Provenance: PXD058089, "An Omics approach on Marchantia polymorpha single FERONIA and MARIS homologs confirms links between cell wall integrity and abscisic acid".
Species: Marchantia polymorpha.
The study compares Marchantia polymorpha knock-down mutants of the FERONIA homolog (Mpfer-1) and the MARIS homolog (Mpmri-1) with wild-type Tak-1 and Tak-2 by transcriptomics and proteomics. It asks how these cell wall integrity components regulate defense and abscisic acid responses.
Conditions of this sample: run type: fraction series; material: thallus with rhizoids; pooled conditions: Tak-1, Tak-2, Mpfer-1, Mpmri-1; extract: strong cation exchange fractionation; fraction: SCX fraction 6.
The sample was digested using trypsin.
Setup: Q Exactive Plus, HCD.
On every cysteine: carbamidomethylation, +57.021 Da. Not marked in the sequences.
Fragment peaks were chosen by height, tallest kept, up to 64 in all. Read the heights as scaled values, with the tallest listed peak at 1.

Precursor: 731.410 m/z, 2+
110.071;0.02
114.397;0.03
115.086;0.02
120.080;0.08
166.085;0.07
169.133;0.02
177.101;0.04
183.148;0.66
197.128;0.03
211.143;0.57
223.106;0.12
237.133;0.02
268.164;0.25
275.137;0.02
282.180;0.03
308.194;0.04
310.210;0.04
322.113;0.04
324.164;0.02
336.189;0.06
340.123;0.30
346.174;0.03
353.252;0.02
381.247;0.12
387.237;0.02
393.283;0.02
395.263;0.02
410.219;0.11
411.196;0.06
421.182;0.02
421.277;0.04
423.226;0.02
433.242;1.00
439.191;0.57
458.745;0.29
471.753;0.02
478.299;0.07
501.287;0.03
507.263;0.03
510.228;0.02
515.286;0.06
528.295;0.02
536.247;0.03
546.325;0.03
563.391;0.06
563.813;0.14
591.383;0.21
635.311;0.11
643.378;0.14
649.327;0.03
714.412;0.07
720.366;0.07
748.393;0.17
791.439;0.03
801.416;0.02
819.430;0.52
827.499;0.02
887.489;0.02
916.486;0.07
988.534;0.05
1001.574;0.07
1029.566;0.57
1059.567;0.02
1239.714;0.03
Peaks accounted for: y1 (166.085), y2 (223.106), y3 (336.189), y4 (433.242), y5 (546.325), y6 (643.378), y7 (714.412), y8 (827.499), b3 (340.123), b4 (439.191), b5 (536.247), b6 (635.311), b7 (748.393), b8 (819.430), b8^2+ (410.219), b9 (916.486), b9^2+ (458.745), b10 (1029.566), b10^2+ (515.286), b11^2+ (563.813), b3-H2O (322.113), b4-H2O (421.182), b8-H2O (801.416), a4 (411.196), a8 (791.439), a10 (1001.574), VP-CO internal (169.133), PL-CO internal (183.148), VP internal (197.128), PL internal (211.143), HV internal (237.133), PIG internal (268.164), LAP internal (282.180), PLP internal (308.194), PVL internal (310.210), SHV internal (324.164), PVLA internal (381.247), LAPL internal (395.263), PLPI internal (421.277), PVLAP internal (478.299), PVLAPL internal (591.383), Imm-H (110.071), Imm-F (120.080)
Ranked matches:
- DSHVPVLAPLPIGF (99%)
PTMs: none
Formula: C70H108N16O18
Calculated monoisotopic mass: 1460.8028 Da
Explained intensity: 92%
Backbone bonds with an ion: 11 of 13
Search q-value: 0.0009
Observed mass: 1460.805 Da
Peptide ends: one end was not made by the enzyme
Order not shown by the fragments: D1-H3